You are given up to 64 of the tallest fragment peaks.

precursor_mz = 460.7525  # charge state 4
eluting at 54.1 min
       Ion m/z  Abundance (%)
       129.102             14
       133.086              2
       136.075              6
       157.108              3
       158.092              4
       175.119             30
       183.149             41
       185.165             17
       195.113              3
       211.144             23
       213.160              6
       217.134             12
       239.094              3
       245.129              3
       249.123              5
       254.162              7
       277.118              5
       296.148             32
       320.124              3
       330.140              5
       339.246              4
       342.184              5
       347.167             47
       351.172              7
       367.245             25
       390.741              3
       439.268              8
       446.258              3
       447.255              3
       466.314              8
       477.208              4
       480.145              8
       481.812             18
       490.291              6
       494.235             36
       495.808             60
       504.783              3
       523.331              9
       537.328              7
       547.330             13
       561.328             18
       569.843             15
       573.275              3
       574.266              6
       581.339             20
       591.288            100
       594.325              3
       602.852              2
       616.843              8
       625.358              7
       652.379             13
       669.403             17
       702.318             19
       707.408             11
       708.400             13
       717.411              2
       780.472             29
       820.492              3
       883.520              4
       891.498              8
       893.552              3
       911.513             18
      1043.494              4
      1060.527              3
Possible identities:
1) RPLVDAKPIMQPFGDR (confidence 0.99)
Elemental formula: C82H134N24O22S
Precursor mass error: -0.9 ppm
Share of listed intensity explained: 75%
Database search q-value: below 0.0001
Protein match: Valine--tRNA ligase (valS, A1B4H8)
Order not fixed by the main ion series: R1-P2, G14-D15
Peak annotations: 175.119 (y1), 347.167 (y3), 494.235 (y4), 591.288 (y5), 296.148 (y5++), 1060.527 (y9), 254.162 (b2), 367.245 (b3), 466.314 (b4), 581.339 (b5), 652.379 (b6), 780.472 (b7), 390.741 (b7++), 439.268 (b8++), 495.808 (b9++), 561.328 (b10++), 625.358 (b11++), 157.108 (y1-H2O), 158.092 (y1-NH3), 330.140 (y3-NH3), 477.208 (y4-NH3), 573.275 (y5-H2O), 574.266 (y5-NH3), 702.318 (y6-NH3), 351.172 (y6-H2O++), 1043.494 (y9-NH3), 616.843 (b11-NH3++), 183.149 (PL-CO internal), 185.165 (LV-CO internal), 211.144 (PL internal), 213.160 (LV internal), 217.134 (PF-CO internal), 245.129 (PF internal), 320.124 (FGD internal), 342.184 (PIM internal)

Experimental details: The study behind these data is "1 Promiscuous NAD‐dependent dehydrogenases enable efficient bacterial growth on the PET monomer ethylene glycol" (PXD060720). The sample originates from Paracoccus denitrificans SD1. Conditions of this sample: material: cells. Digestion of the proteins employed trypsin. Acquisition details: instrument Orbitrap Exploris 480, fragmentation HCD.